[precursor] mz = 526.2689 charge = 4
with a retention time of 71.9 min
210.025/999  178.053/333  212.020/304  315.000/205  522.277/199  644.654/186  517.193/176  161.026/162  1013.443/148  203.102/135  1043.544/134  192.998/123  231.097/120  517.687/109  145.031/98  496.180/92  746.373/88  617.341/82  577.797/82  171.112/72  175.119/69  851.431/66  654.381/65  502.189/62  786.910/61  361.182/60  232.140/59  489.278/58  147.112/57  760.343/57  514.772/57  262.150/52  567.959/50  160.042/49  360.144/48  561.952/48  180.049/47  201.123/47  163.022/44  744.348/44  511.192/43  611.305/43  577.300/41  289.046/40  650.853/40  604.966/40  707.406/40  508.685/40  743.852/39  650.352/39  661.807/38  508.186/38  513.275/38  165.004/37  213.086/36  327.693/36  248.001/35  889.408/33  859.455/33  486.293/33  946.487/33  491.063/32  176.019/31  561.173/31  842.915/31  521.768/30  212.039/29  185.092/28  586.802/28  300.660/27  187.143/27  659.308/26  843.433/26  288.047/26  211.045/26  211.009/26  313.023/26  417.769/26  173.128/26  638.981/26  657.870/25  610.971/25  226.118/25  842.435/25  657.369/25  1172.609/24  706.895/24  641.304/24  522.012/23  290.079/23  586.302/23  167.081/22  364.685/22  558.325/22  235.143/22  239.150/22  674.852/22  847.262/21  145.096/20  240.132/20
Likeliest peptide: GITEEC(+57.02)LKQPSLEQKEGR, very high, 99%
Formula: C87H148N26O32S
Calculated mass: 2101.0474 Da
Precursor mass error: -0.4 ppm
Intensity explained: 27%
Protein: Apoptotic chromatin condensation inducer in the nucleus (ACIN1, Q9UKV3)
Organism: Homo sapiens
Measured neutral mass: 2101.046 Da
Order not shown by the fragments: G1-I2
Peaks accounted for: 171.11 b2 | 175.12 y1 | 232.14 y2 | 300.66 y5-17^2+ | 361.18 y3 | 364.69 y6-18^2+ | 489.28 y4 | 513.28 y9-18^2+ | 521.77 parent-18^4+ | 522.01 parent-17^4+ | 522.28 y9^2+ | 567.96 y14^3+ | 577.30 y10-18^2+ | 577.80 y10-17^2+ | 586.30 y10^2+ | 586.80 y10^2+ isotope | 610.97 y15^3+ | 611.31 y15^3+ isotope | 617.34 y5 | 644.65 y16^3+ | 650.35 y11^2+ | 650.85 y11^2+ isotope | 706.90 y12^2+ | 746.37 y6 | 786.91 y13^2+ | 842.44 y7-17 | 842.92 y14-17^2+ | 843.43 y7-17 isotope | 851.43 y14^2+ | 859.46 y7 | 946.49 y8 | 1043.54 y9

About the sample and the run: The study's record names Homo sapiens and Mus musculus. The digestion used trypsin. Instrument: Q Exactive.